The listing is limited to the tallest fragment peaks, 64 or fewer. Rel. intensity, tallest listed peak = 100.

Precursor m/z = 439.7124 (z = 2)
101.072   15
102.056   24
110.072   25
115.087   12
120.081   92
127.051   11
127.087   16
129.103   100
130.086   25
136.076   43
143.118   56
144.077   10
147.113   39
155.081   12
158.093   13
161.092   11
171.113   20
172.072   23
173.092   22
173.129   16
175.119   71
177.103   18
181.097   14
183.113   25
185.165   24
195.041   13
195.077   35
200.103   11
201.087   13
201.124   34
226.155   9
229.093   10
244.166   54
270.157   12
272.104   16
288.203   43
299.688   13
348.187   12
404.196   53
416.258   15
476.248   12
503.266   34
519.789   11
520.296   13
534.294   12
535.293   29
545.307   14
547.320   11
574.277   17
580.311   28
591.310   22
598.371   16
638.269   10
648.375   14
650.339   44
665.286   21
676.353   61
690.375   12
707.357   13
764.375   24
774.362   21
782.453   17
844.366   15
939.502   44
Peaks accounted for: 147.113 y1 | 244.166 y2 | 404.196 y3 | 503.266 y4 | 650.339 y5 | 707.357 y6 | 764.375 y7 | 172.072 b2 | 229.093 b3 | 129.103 y1-H2O | 130.086 y1-NH3 | 226.155 y2-H2O | 144.077 a2 | 120.081 immonium F
Best match: NGGFVC(+57.02)PK, probability 99%
Mods: carbamidomethylation on C6 | Chemical formula: C38H59N11O11S | Precursor error: -1.6 ppm | Share of listed intensity explained: 33% | Backbone bonds with an ion: 7 of 7 | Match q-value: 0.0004 | Precursor neutral mass: 877.410 Da | Order not shown by the fragments: none

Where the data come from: The material is from Trypanosoma brucei. Conditions of this sample: material: cells; time: bloodstream form. Cleavage enzyme: trypsin. The mass spectrometer used for acquisition was Q Exactive. Peaks come from MaxQuant's processed lists, in which most multiply charged fragments are given as 1+.